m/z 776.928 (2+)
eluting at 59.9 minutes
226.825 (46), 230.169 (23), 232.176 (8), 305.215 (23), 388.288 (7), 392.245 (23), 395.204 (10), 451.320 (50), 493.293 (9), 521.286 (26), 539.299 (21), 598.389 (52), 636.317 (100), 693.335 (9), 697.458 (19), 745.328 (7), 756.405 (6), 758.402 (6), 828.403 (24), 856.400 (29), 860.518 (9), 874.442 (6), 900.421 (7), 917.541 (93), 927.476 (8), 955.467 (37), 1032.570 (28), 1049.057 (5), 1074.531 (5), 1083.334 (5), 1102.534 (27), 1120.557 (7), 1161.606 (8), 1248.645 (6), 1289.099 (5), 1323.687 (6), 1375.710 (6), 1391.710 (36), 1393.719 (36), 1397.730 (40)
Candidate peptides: {"(tmtpro)-SEN(deam)GYVFK(tmtpro)": "confident"}
Elemental formula: C59[13C]14H111N11[15N]4O21; Monoisotopic mass: 1551.8430 Da; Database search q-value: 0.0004; From protein: Organic solvent tolerance-like N-terminal domain-containing protein (Bd0840, Q6MPL1); Position in protein: 146-153; Measured neutral mass: 1551.841 Da; Residues the ladder does not order: none
Labelled peaks: y_1 451.32, y_2 598.39, y_3 697.46, y_4 860.52, y_5 917.54, y_6 1032.57, y_7 1161.61, b_1 392.25, b_2 521.29, b_3 636.32, b_4 693.34, b_5 856.40, b_6 955.47, b_7 1102.53, a_2 493.29, a_5 828.40, a_6 927.48, intact tag 305.22

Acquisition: The peptides result from digestion with trypsin. These spectra were measured on Orbitrap Fusion Lumos.